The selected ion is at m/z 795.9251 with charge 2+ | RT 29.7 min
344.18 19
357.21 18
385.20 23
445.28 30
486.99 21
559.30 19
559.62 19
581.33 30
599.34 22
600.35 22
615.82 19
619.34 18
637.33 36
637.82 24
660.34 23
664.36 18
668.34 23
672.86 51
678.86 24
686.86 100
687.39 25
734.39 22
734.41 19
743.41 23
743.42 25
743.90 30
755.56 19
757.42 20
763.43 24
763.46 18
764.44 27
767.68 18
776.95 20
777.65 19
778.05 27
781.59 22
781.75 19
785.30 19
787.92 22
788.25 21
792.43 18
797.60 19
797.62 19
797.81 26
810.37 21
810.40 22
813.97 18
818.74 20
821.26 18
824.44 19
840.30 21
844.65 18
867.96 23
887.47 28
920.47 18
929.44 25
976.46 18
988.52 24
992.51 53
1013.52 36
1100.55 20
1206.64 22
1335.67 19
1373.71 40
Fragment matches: 344.18 int LET, 357.21 a4, 385.20 b4, 581.33 b6-H2O, 599.34 b6, 637.33 b12++, 668.34 y12++, 686.86 b13++, 734.39 b14-H2O++, 743.41 b14++, 743.90 b14++ isotope, 763.43 y7, 810.40 b8-H2O, 992.51 y9, 1013.52 b10, 1206.64 y11, 1335.67 y12
Best hit: AALETLDNGKPYVIS, very high
Mods: none | Molecular formula: C71H115N17O24 | Calculated mass: 1589.8301 Da | Precursor error: +3.5 ppm | Cleavages seen: 8 of 14 | Source protein: Aldehyde dehydrogenase, mitochondrial (Aldh2, P47738) | Position in protein: 122-136 | Residues whose order the peaks leave open: A1-L3, T5-L6, D7-N8, G9-K10, P11-Y12

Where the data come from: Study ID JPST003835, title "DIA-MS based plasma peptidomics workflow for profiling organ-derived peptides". Sample: Mus musculus. Endogenous peptide extraction from mouse plasma (6 µL equivalent) and organs (400 µg equivalent); timsTOF HT LC-MS with DDA and DIA acquisition; some liver DDA runs compare precursor charge ranges 1-5 and 2-5. Recorded for this sample: material: liver; extract: endogenous peptide extract. Undigested sample; no protease applied. Source instrument: timsTOF HT.